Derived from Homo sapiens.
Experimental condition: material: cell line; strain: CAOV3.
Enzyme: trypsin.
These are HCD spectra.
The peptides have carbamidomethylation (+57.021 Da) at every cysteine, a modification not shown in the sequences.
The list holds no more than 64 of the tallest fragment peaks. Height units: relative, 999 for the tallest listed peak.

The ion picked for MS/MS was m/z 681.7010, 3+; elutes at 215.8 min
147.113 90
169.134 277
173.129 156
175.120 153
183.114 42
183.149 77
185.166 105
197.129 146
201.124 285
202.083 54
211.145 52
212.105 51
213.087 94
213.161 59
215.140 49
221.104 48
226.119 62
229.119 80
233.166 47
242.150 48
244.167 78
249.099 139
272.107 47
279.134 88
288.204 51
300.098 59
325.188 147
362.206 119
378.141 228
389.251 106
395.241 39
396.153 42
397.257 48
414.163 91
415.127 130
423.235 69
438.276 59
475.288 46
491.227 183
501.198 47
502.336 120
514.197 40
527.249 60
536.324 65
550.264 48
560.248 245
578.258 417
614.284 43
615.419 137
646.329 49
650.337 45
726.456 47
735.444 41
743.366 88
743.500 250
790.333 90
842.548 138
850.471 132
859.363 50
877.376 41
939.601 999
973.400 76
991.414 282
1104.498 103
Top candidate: [-17.0265]-QHELSPDSNLPVQLLTIR 99%
Modified residues: cyclisation to pyroglutamate on the N-terminus | Elemental formula: C90H147N25O29 | Matched intensity: 71% | Backbone bonds with an ion: 14 of 17 | Protein match: E3 ubiquitin-protein ligase TM129 (TMEM129, A0AVI4) | Species: Homo sapiens | Observed mass: 2042.081 Da
Labelled peaks: internal PV-CO at 169.134, internal LS-CO at 173.129, y1 at 175.120, internal LS-H2O at 183.114, internal LP-CO at 183.149, internal PV at 197.129, internal LS at 201.124, internal SN at 202.083, internal LP at 211.145, internal PD at 213.087, internal LT at 215.140, a2 at 221.104, internal QL at 242.150, b2 at 249.099, y2 at 288.204, internal NLP at 325.188, b3 at 378.141, y3 at 389.251, internal PDSN at 414.163, b4 at 491.227, y4 at 502.336, internal PDSNL at 527.249, a5 at 550.264, b5-H2O at 560.248, b5 at 578.258, y5 at 615.419, y6-NH3 at 726.456, b7 at 790.333, y7 at 842.548, b8-H2O at 859.363, b8 at 877.376, y8 at 939.601, b9-H2O at 973.400, b9 at 991.414, b10 at 1104.498